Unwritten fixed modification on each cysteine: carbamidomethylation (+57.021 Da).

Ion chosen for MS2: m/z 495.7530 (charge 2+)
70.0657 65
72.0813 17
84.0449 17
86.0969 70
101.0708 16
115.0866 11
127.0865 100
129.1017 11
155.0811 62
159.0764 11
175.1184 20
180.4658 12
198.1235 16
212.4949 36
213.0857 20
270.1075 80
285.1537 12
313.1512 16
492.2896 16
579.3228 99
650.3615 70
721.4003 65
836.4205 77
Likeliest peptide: GPDAASFGIR (confidence 99%)
Explained intensity: 82%
Bond coverage: 6 of 9
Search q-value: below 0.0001
Neutral mass: 989.491 Da
Peak annotations: 175.1184 -> y1, 492.2896 -> y4, 579.3228 -> y5, 650.3615 -> y6, 721.4003 -> y7, 836.4205 -> y8, 155.0811 -> b2, 270.1075 -> b3, 127.0865 -> a2, 159.0764 -> int(AS), 213.0857 -> int(PD), 70.0657 -> immonium P, 86.0969 -> immonium L/I

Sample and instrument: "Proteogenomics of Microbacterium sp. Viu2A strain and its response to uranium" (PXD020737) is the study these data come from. The sample material stems from Microbacterium sp. The digest was prepared with trypsin. Spectrometer: Q Exactive HF.